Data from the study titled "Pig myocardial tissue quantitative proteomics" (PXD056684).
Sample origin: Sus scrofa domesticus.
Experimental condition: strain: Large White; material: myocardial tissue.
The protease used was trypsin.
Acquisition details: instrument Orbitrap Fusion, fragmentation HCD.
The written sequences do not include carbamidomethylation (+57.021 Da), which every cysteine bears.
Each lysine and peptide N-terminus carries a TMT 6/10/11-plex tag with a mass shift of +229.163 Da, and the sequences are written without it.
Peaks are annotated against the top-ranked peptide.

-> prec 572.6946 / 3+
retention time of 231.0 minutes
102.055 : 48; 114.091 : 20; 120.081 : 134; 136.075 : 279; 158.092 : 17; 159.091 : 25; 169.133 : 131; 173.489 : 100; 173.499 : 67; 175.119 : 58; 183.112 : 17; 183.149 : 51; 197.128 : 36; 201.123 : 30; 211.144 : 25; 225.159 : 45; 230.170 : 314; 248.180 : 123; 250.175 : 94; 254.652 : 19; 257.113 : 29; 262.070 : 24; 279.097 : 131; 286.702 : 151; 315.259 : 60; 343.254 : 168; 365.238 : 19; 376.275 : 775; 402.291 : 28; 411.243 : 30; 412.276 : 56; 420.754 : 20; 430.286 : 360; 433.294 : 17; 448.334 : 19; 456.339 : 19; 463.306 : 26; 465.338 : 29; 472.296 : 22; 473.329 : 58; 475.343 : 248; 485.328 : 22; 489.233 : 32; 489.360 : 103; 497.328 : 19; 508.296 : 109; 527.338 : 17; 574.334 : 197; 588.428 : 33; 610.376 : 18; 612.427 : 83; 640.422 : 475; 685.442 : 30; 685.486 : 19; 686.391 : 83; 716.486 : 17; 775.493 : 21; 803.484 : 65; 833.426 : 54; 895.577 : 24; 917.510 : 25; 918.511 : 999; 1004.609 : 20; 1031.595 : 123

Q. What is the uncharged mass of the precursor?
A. The value is 1715.062 Da, the product of (m/z − 1.00728) and 3.

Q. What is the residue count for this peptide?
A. Residues: 11.

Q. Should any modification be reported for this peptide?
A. No reportable modification.

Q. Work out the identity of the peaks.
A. imm(Y) at 136.075, internal-PV-CO at 169.133, internal-PI-CO at 183.149, internal-PV at 197.128, internal-PI at 211.144, whole tag at 230.170, internal-YD at 279.097, y3^2+ at 286.702, a1 at 315.259, b1 at 343.254, y1 at 376.275, a2 at 402.291, b2-H2O at 412.276, b2 at 430.286, y2 at 475.343, internal-PIYD at 489.233, b3 at 527.338, a4 at 612.427, b4 at 640.422, y4 at 685.486, a5 at 775.493, b5 at 803.484, y6-H2O at 895.577, b6 at 918.511, b7 at 1031.595

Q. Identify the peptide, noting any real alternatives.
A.
  LSPIYDLIPVK, 0.99

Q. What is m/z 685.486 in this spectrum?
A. The signal at m/z 685.486 corresponds to y4, namely the last 4 residues (IPVK), charge 1+.

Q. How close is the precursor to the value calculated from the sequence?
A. m/z calculated: 572.6952. Resulting error: -1.1 ppm.

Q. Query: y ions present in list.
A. y1, y2, y3 and y4.

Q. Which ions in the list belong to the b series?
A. b1, b2, b3, b4, b5, b6 and b7.